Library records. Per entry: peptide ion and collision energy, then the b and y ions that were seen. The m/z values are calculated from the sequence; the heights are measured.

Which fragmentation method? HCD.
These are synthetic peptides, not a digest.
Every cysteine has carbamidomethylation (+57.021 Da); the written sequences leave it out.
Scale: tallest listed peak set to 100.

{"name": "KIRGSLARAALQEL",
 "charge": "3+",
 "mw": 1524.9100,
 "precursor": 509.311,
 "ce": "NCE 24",
 "mz": [132.102, 261.145, 389.203, 512.822, 569.364, 633.394, 697.915],
 "intensity": [36, 9, 2, 5, 30, 100, 96],
 "annotation": ["y1", "y2", "y3", "b10²⁺", "b11²⁺", "b12²⁺", "b13²⁺"]}

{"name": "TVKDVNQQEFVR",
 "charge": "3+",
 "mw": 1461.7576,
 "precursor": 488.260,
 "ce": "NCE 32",
 "mz": [175.119, 201.123, 274.187, 329.182, 393.211, 421.256, 444.245, 457.241, 543.314, 550.298, 631.828, 657.357, 678.357, 785.415, 806.416, 920.458, 1019.527, 1134.554],
 "intensity": [52, 26, 26, 10, 6, 68, 17, 13, 18, 100, 24, 14, 61, 5, 12, 5, 5, 5],
 "annotation": ["y1", "b2", "y2", "b6²⁺", "b7²⁺", "y3", "b4", "b8²⁺", "b5", "y4", "y10²⁺", "b6", "y5", "b7", "y6", "y7", "y8", "y9"]}

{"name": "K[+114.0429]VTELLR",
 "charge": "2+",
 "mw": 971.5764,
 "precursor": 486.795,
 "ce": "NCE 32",
 "mz": [175.119, 288.203, 342.214, 401.287, 443.261, 530.330, 631.377, 685.388, 730.446],
 "intensity": [8, 4, 5, 8, 2, 9, 100, 1, 27],
 "annotation": ["y1", "y2", "b2", "y3", "b3", "y4", "y5", "b5", "y6"]}

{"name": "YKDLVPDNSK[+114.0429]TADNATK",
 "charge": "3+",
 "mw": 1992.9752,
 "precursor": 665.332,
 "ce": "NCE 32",
 "mz": [147.113, 248.160, 292.166, 319.198, 407.193, 416.216, 433.241, 481.749, 520.277, 525.265, 548.267, 582.286, 639.800, 688.326, 720.352, 737.860, 831.425, 915.963, 945.468, 962.490, 1032.500, 1049.522, 1163.565, 1278.592, 1375.645],
 "intensity": [12, 14, 17, 5, 18, 3, 13, 3, 10, 6, 14, 5, 5, 100, 62, 11, 4, 2, 4, 9, 5, 12, 7, 5, 21],
 "annotation": ["y1", "y2", "b2", "y3", "b3", "b7²⁺", "y4", "y8²⁺", "b4", "y9²⁺", "y5", "y10²⁺", "y11²⁺", "y12²⁺", "y7", "y13²⁺", "b7", "y16²⁺", "b8", "y8", "b9", "y9", "y10", "y11", "y12"]}

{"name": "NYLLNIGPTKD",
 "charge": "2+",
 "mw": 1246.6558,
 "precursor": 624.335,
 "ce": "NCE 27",
 "mz": [262.140, 278.114, 391.198, 460.240, 485.782, 504.282, 517.262, 567.314, 618.325, 630.346, 731.409, 744.389, 788.430, 857.473, 970.557],
 "intensity": [18, 90, 50, 37, 6, 22, 86, 7, 8, 30, 14, 80, 5, 100, 38],
 "annotation": ["y2", "b2", "b3", "y4", "y9²⁺", "b4", "y5", "y10²⁺", "b5", "y6", "b6", "y7", "b7", "y8", "y9"]}

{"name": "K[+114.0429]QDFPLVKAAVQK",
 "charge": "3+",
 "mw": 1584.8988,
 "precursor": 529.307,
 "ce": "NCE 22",
 "mz": [147.113, 275.171, 322.708, 365.680, 371.204, 372.242, 374.240, 422.222, 445.277, 471.756, 477.311, 486.231, 516.314, 550.845, 571.322, 606.840, 608.358, 633.299, 644.409, 656.375, 672.388, 720.404, 743.477, 843.436, 942.504],
 "intensity": [24, 5, 21, 18, 26, 14, 6, 7, 5, 6, 24, 42, 36, 87, 14, 15, 100, 27, 44, 23, 23, 36, 22, 25, 27],
 "annotation": ["y1", "y2", "y6²⁺", "b5²⁺", "b2", "y7²⁺", "y3", "b6²⁺", "y4", "b7²⁺", "y9²⁺", "b3", "y5", "y10²⁺", "b9²⁺", "b10²⁺", "y11²⁺", "b4", "y6", "b11²⁺", "y12²⁺", "b12²⁺", "y7", "b6", "b7"]}

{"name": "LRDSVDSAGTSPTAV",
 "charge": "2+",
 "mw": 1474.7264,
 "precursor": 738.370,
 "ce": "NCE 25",
 "mz": [118.086, 189.123, 270.192, 290.171, 385.219, 387.224, 451.222, 472.251, 474.256, 501.746, 545.262, 571.320, 575.304, 593.789, 632.325, 644.312, 679.831, 686.347, 703.362, 773.379, 790.394, 844.416, 901.437, 905.421, 1002.485, 1089.517, 1287.618, 1358.655],
 "intensity": [2, 14, 2, 3, 1, 100, 1, 1, 25, 3, 7, 7, 2, 4, 7, 25, 30, 10, 4, 6, 2, 19, 7, 2, 25, 83, 8, 2],
 "annotation": ["y1", "y2", "b2", "y3", "b3", "y4", "b9²⁺", "b4", "y5", "b10²⁺", "b11²⁺", "b5", "y6", "b12²⁺", "y7", "b13²⁺", "b14²⁺", "b6", "y8", "b7", "y9", "b8", "b9", "y10", "b10", "b11", "b13", "b14"]}

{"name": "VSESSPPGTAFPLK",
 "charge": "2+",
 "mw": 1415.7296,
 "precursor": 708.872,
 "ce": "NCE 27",
 "mz": [147.113, 187.108, 316.150, 357.250, 403.182, 415.742, 464.269, 490.214, 504.318, 507.785, 575.355, 659.338, 733.424, 830.477, 927.530, 1014.562, 1060.495, 1101.594, 1230.636, 1317.668],
 "intensity": [3, 8, 4, 13, 4, 2, 37, 4, 5, 2, 2, 1, 3, 16, 100, 18, 2, 17, 5, 3],
 "annotation": ["y1", "b2", "b3", "y3", "b4", "y8²⁺", "y9²⁺", "b5", "y4", "y10²⁺", "y5", "y13²⁺", "y7", "y8", "y9", "y10", "b11", "y11", "y12", "y13"]}

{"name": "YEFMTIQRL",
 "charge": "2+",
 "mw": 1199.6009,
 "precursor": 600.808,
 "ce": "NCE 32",
 "mz": [288.203, 293.113, 381.221, 416.262, 440.182, 529.346, 630.393, 761.434, 908.502, 1037.545],
 "intensity": [6, 66, 3, 15, 12, 19, 62, 51, 100, 18],
 "annotation": ["y2", "b2", "y6²⁺", "y3", "b3", "y4", "y5", "y6", "y7", "y8"]}

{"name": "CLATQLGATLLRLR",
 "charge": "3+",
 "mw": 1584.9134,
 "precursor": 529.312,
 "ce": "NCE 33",
 "mz": [175.119, 274.122, 345.159, 450.293, 506.835, 570.864, 621.388, 656.907, 713.449, 899.578],
 "intensity": [4, 11, 8, 7, 11, 12, 32, 100, 10, 1],
 "annotation": ["y1", "b2", "b3", "y8²⁺", "y9²⁺", "y10²⁺", "y11²⁺", "y12²⁺", "y13²⁺", "y8"]}

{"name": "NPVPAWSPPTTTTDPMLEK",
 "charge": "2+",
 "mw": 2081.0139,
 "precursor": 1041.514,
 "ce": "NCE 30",
 "mz": [147.113, 212.103, 276.155, 311.171, 389.239, 408.224, 479.261, 617.333, 665.341, 665.832, 709.348, 732.360, 752.373, 802.387, 833.407, 886.432, 934.455, 1035.503, 1136.550, 1233.603, 1330.656, 1417.688, 1603.767, 1674.804, 1771.857],
 "intensity": [5, 49, 5, 100, 6, 4, 6, 66, 5, 32, 2, 5, 9, 2, 5, 15, 5, 4, 2, 13, 72, 22, 4, 1, 19],
 "annotation": ["y1", "b2", "y2", "b3", "y3", "b4", "b5", "y5", "b6", "y12²⁺", "y13²⁺", "y6", "b7", "y14²⁺", "y7", "y16²⁺", "y8", "y9", "y10", "y11", "y12", "y13", "y14", "y15", "y16"]}

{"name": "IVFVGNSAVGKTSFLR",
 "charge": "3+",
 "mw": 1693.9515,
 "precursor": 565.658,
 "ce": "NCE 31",
 "mz": [175.119, 213.160, 288.203, 360.228, 435.271, 454.272, 489.790, 522.303, 533.306, 590.328, 618.838, 623.351, 668.373, 741.907, 751.446, 791.441, 808.468, 907.536, 978.573, 1065.605, 1236.670],
 "intensity": [8, 48, 1, 8, 1, 1, 4, 6, 8, 13, 84, 18, 47, 100, 9, 19, 52, 27, 14, 13, 19],
 "annotation": ["y1", "b2", "y2", "b3", "y3", "y8²⁺", "y9²⁺", "y4", "y10²⁺", "y11²⁺", "y12²⁺", "y5", "y13²⁺", "y14²⁺", "y6", "y15²⁺", "y7", "y8", "y9", "y10", "y12"]}

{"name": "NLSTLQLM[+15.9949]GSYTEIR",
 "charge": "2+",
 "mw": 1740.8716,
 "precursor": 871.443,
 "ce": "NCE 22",
 "mz": [175.119, 228.134, 288.203, 417.246, 518.293, 529.298, 657.357, 681.357, 757.880, 770.441, 814.422, 825.410, 917.476, 972.445, 1085.530, 1213.588, 1326.672, 1427.720, 1514.752],
 "intensity": [31, 75, 31, 25, 25, 25, 19, 19, 62, 25, 12, 94, 19, 94, 100, 100, 44, 31, 25],
 "annotation": ["y1", "b2", "y2", "y3", "y4", "b5", "b6", "y5", "y13²⁺", "b7", "y14²⁺", "y7", "b8", "y8", "y9", "y10", "y11", "y12", "y13"]}